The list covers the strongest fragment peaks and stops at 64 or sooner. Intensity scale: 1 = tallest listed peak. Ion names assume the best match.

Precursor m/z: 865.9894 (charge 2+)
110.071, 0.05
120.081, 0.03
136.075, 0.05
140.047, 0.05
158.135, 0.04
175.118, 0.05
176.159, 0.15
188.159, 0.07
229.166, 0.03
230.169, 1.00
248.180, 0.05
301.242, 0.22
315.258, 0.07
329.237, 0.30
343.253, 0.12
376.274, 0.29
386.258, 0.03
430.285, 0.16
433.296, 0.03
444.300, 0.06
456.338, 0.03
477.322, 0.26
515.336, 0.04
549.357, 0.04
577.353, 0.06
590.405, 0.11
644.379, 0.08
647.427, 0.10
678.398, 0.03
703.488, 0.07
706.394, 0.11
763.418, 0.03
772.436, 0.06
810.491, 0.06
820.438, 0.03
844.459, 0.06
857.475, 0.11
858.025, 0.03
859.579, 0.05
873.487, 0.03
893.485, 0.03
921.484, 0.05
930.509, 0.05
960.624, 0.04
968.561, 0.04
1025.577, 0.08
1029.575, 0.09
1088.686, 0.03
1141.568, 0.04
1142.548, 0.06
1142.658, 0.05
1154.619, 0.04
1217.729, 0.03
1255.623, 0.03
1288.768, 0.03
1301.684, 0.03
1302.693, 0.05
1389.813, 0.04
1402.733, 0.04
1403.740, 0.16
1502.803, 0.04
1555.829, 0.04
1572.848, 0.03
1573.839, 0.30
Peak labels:
- 120.081: immonium F
- 136.075: immonium Y
- 230.169: tag ion
- 301.242: a1+
- 329.237: b1+
- 376.274: y1+
- 430.285: b2+
- 477.322: y2+
- 549.357: a3+
- 577.353: b3+
- 590.405: y3+
- 647.427: y4+
- 678.398: a4+
- 706.394: b4+
- 763.418: b5+
- 810.491: y5+
- 820.438: b6+
- 857.475: p-NH3++
- 893.485: a7+
- 921.484: b7+
- 968.561: y7+
- 1025.577: y8+
- 1141.568: b9+
- 1154.619: y9+
- 1301.684: y10+
- 1402.733: y11+
Potential peptides:
  [TMT6plex]-VTFQ[Deamidated]GGTYGLTK[TMT6plex] (0.99)
PTMs: a TMT 6/10/11-plex tag on the N-terminus, deamidation on Q4 and a TMT 6/10/11-plex tag on K12
Backbone bonds with an ion: 11 of 11
Source protein: Uncharacterized protein (NEMVEDRAFT_v1g207295, A7S5X4)
Residues: 861-872
Observed mass: 1729.964 Da
Order not shown by the fragments: none

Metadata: Organism(s): Nematostella vectensis. Sample details: material: decellularized mesoglea (extracellular matrix). Protein digestion was performed with trypsin. MS instrument: Q Exactive.